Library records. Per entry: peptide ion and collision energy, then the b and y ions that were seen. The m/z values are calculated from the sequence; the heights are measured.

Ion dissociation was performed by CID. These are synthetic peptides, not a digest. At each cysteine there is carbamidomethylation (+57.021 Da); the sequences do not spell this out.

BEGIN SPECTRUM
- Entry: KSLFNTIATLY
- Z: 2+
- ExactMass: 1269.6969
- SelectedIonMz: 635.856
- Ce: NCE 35
m/z=182.081 int=8.62 ion=y1
m/z=295.165 int=48.27 ion=y2
m/z=295.668 int=5.17 ion=b5++
m/z=329.218 int=3.45 ion=b3
m/z=396.213 int=17.24 ion=y3
m/z=402.734 int=3.45 ion=b7++
m/z=438.253 int=1.72 ion=b8++
m/z=467.250 int=25.85 ion=y4
m/z=476.287 int=10.35 ion=b4
m/z=488.777 int=32.76 ion=b9++
m/z=545.319 int=75.88 ion=b10++
m/z=580.334 int=10.35 ion=y5
m/z=590.330 int=12.07 ion=b5
m/z=681.382 int=6.90 ion=y6
m/z=691.377 int=8.62 ion=b6
m/z=795.425 int=6.90 ion=y7
m/z=804.461 int=44.82 ion=b7
m/z=875.499 int=48.27 ion=b8
m/z=942.493 int=5.17 ion=y8
m/z=976.546 int=100.00 ion=b9
m/z=1089.630 int=63.77 ion=b10
END SPECTRUM

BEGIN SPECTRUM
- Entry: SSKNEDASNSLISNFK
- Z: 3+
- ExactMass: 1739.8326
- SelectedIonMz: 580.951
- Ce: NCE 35
m/z=294.181 int=4.00 ion=y2
m/z=303.166 int=2.00 ion=b3
m/z=304.674 int=2.00 ion=y5++
m/z=361.216 int=3.00 ion=y6++
m/z=366.662 int=2.00 ion=b7++
m/z=404.732 int=1.00 ion=y7++
m/z=408.224 int=15.00 ion=y3
m/z=410.178 int=5.00 ion=b8++
m/z=417.209 int=1.00 ion=b4
m/z=461.753 int=7.00 ion=y8++
m/z=467.199 int=12.00 ion=b9++
m/z=495.256 int=50.00 ion=y4
m/z=505.269 int=6.00 ion=y9++
m/z=510.715 int=30.00 ion=b10++
m/z=540.788 int=8.00 ion=y10++
m/z=546.252 int=5.00 ion=b5
m/z=567.257 int=68.02 ion=b11++
m/z=598.301 int=2.00 ion=y11++
m/z=608.340 int=100.00 ion=y5
m/z=623.799 int=23.00 ion=b12++
m/z=661.279 int=7.00 ion=b6
m/z=662.823 int=6.00 ion=y12++
m/z=667.315 int=22.00 ion=b13++
m/z=719.844 int=2.00 ion=y13++
m/z=721.424 int=26.00 ion=y6
m/z=724.337 int=7.00 ion=b14++
m/z=732.316 int=12.00 ion=b7
m/z=783.892 int=3.00 ion=y14++
m/z=797.871 int=6.00 ion=b15++
m/z=808.456 int=12.00 ion=y7
m/z=819.348 int=10.00 ion=b8
m/z=827.408 int=2.00 ion=y15++
m/z=922.499 int=5.00 ion=y8
m/z=933.391 int=7.00 ion=b9
m/z=1009.531 int=1.00 ion=y9
m/z=1020.423 int=3.00 ion=b10
m/z=1133.507 int=1.00 ion=b11
END SPECTRUM

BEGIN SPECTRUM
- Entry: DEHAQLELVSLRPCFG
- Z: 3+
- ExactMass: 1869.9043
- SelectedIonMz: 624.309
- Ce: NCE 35
m/z=223.108 int=2.00 ion=y2
m/z=382.136 int=1.00 ion=b3
m/z=383.138 int=2.00 ion=y3
m/z=412.183 int=2.00 ion=b7++
m/z=418.708 int=4.00 ion=y7++
m/z=468.242 int=11.00 ion=y8++
m/z=480.191 int=32.01 ion=y4
m/z=518.259 int=23.00 ion=b9++
m/z=524.784 int=3.00 ion=y9++
m/z=561.775 int=11.00 ion=b10++
m/z=581.231 int=3.00 ion=b5
m/z=589.305 int=3.00 ion=y10++
m/z=636.292 int=13.00 ion=y5
m/z=696.367 int=100.00 ion=b12++
m/z=744.894 int=1.00 ion=b13++
m/z=745.395 int=1.00 ion=y13++
m/z=749.376 int=9.00 ion=y6
m/z=823.358 int=4.00 ion=b7
m/z=824.909 int=25.00 ion=b14++
m/z=836.408 int=20.00 ion=y7
m/z=898.443 int=2.00 ion=b15++
m/z=935.477 int=3.00 ion=y8
m/z=936.442 int=9.00 ion=b8
m/z=1035.510 int=2.00 ion=b9
END SPECTRUM

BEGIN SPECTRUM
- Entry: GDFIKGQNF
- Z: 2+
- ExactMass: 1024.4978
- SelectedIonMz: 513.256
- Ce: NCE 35
m/z=166.086 int=17.00 ion=y1
m/z=173.056 int=9.00 ion=b2
m/z=280.129 int=28.00 ion=y2
m/z=281.155 int=3.00 ion=b5++
m/z=320.124 int=36.01 ion=b3
m/z=408.188 int=4.00 ion=y3
m/z=427.232 int=100.00 ion=y7++
m/z=430.717 int=18.99 ion=b8++
m/z=433.208 int=52.98 ion=b4
m/z=465.209 int=35.01 ion=y4
m/z=484.745 int=4.00 ion=y8++
m/z=561.303 int=11.00 ion=b5
m/z=593.304 int=96.00 ion=y5
m/z=618.325 int=2.00 ion=b6
m/z=706.388 int=40.99 ion=y6
m/z=746.383 int=38.99 ion=b7
m/z=853.457 int=9.00 ion=y7
m/z=860.426 int=40.99 ion=b8
END SPECTRUM

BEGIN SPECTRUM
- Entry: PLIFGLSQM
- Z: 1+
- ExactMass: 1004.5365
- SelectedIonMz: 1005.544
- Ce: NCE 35
m/z=324.228 int=6.00 ion=b3
m/z=365.149 int=3.00 ion=y3
m/z=471.297 int=10.00 ion=b4
m/z=478.233 int=3.00 ion=y4
m/z=528.318 int=34.01 ion=b5
m/z=535.254 int=6.00 ion=y5
m/z=641.402 int=95.02 ion=b6
m/z=682.323 int=64.01 ion=y6
m/z=728.434 int=50.00 ion=b7
m/z=795.407 int=27.00 ion=y7
m/z=856.493 int=100.00 ion=b8
m/z=908.491 int=2.00 ion=y8
END SPECTRUM